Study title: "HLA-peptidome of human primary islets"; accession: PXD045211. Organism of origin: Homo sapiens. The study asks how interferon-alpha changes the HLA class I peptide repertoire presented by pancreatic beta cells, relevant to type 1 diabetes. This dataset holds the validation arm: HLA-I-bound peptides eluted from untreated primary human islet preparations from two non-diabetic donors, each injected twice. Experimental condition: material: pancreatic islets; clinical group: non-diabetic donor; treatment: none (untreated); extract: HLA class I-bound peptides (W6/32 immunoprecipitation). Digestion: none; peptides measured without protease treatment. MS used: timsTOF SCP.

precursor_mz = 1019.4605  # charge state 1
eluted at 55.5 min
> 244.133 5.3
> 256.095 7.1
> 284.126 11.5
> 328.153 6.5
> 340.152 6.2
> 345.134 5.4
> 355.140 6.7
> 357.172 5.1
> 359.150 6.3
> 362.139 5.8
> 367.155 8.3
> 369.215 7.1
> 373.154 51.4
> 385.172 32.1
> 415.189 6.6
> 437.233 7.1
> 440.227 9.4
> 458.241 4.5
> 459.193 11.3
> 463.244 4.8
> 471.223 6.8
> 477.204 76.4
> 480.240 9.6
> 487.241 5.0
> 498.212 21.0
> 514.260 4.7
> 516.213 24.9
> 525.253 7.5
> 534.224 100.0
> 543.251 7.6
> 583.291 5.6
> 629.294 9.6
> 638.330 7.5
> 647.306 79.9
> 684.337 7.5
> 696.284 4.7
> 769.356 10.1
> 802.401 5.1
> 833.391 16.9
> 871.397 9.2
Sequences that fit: {"DAWIGPETM": "firm, 99%"}
PTMs: none
Formula: C45H66N10O15S
Calculated mass: 1018.4430 Da
Precursor error: +10.0 ppm
Explained intensity: 72%
Cleavages seen: 5 of 8
Protein match: Voltage-gated monoatomic cation channel TMEM109 (TMEM109, Q9BVC6)
Taxon: Homo sapiens
Residues whose order the peaks leave open: D1-A2, P6-E7, T8-M9
What each peak is:
284.13: GPE internal
328.15: PET internal
362.14: y3-H2O+
373.15: b3+
385.17: GPET internal
459.19: y4-H2O+
477.20: y4+
516.21: y5-H2O+
525.25: b5-H2O+
534.22: y5+
543.25: b5+
629.29: y6-H2O+
647.31: y6+
769.36: b7+
833.39: y7+